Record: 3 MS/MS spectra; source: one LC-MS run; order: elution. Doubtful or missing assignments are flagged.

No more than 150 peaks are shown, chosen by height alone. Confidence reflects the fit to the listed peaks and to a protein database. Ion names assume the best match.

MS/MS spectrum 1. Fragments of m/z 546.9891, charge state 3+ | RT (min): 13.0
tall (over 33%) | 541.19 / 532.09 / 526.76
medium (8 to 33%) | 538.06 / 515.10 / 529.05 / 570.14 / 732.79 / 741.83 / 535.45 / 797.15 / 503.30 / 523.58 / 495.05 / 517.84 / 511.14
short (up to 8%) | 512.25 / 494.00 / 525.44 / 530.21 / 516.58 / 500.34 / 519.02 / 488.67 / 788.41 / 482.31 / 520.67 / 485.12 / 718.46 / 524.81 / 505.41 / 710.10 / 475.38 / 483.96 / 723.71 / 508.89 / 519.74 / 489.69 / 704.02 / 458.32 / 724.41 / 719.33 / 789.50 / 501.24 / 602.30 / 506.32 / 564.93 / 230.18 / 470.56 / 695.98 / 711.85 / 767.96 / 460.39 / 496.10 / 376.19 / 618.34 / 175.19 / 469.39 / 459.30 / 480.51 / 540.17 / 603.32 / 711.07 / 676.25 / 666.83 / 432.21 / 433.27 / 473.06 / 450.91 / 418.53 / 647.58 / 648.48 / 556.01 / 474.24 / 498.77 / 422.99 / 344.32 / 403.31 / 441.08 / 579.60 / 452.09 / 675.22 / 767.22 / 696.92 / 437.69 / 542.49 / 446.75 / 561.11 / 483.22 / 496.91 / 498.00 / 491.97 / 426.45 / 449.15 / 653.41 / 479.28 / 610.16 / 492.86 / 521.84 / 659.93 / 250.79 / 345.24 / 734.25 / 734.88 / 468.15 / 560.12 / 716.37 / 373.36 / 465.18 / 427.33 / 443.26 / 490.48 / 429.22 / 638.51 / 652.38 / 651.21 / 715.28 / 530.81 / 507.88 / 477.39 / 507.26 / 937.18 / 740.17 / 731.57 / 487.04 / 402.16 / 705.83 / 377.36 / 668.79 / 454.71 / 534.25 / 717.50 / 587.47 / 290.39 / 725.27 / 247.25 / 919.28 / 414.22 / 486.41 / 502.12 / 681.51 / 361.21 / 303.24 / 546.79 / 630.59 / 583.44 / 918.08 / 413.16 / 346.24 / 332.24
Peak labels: -
Top candidate: no confident match
Observed mass: 1637.945 Da

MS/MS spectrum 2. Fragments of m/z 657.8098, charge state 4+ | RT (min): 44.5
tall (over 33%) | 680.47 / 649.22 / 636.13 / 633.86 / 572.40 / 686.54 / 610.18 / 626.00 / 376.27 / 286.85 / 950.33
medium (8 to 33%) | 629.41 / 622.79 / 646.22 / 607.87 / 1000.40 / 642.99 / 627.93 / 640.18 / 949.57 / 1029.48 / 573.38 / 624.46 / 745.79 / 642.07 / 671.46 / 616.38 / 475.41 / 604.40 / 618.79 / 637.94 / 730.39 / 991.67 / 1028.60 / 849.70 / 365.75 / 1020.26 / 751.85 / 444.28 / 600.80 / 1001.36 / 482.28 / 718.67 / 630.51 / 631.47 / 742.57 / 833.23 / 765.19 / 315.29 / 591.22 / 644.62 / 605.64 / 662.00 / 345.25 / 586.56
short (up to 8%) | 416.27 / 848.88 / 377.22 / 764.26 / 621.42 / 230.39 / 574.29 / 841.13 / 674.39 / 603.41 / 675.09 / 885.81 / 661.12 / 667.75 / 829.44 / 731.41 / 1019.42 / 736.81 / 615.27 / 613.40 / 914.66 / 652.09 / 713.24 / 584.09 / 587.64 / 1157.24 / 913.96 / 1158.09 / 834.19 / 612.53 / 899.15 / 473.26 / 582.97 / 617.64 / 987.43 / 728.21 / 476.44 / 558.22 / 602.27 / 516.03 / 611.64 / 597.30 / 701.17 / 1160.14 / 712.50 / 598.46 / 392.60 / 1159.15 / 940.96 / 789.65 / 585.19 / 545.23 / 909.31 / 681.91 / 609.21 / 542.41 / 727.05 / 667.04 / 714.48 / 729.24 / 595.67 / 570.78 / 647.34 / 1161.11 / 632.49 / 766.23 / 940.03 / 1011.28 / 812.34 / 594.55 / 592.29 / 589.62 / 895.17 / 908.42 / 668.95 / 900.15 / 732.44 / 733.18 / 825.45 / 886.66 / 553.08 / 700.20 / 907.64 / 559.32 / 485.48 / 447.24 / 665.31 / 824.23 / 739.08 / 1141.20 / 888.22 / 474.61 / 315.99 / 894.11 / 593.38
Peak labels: 286.85 -> y3^2+; 315.29 -> y4^2+; 365.75 -> y5^2+; 376.27 -> y1; 475.41 -> y2; 476.44 -> y2 M+1; 572.40 -> y3; 573.38 -> y3 M+1; 591.22 -> b13^3+; 610.18 -> b14^3+; 629.41 -> y4; 630.51 -> y4 M+1; 633.86 -> b15^3+; 686.54 -> b17^3+; 730.39 -> y5; 731.41 -> y5 M+1; 765.19 -> b5; 766.23 -> b5 M+1; 950.33 -> b15^2+; 1000.40 -> b16^2+
Top candidate: [TMT6plex]-FASDDEHDEHDENGATGPVK[TMT6plex] - 0.95
Formula: C105[13C]8H168N28[15N]2O42
Calculated mass: 2627.2141 Da
Precursor mass error: -1.5 ppm
Matched intensity: 29%
Bonds covered: 8 of 19
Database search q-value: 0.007
Observed mass: 2627.210 Da
Stretches of unproven order: F1-D5, E6-N13

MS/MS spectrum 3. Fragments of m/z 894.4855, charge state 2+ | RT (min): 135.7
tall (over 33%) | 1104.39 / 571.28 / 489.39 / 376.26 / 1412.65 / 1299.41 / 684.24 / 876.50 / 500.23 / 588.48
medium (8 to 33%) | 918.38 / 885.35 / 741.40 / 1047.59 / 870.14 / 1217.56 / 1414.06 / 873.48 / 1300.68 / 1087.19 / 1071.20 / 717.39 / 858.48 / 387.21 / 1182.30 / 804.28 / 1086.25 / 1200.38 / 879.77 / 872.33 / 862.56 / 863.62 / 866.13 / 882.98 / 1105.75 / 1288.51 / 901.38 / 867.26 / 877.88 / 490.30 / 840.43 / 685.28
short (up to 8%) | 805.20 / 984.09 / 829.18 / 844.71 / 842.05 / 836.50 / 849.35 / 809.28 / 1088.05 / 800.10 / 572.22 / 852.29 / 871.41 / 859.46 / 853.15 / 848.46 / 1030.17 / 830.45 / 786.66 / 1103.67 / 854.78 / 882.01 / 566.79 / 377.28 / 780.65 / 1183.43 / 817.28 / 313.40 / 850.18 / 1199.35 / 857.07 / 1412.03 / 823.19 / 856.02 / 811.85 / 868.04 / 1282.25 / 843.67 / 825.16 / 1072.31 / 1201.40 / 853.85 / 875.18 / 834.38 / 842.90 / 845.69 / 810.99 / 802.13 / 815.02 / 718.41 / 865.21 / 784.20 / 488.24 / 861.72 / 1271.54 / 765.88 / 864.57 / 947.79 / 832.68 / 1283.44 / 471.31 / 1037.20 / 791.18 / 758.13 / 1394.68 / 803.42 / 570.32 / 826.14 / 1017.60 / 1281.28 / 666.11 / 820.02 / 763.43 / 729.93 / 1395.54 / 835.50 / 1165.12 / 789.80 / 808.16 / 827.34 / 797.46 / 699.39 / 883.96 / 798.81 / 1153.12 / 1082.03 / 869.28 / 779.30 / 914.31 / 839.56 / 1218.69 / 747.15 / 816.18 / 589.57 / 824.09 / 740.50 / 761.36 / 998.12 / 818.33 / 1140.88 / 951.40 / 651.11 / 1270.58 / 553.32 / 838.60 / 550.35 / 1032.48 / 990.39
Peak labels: -
Top candidate: no confident match
Observed mass: 1786.956 Da

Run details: The biological source of the sample is Homo sapiens. The digesting enzyme was trypsin. Acquisition details: instrument Orbitrap Fusion, fragmentation CID. Fragments were measured at unit resolution, so match them within 0.5 m/z.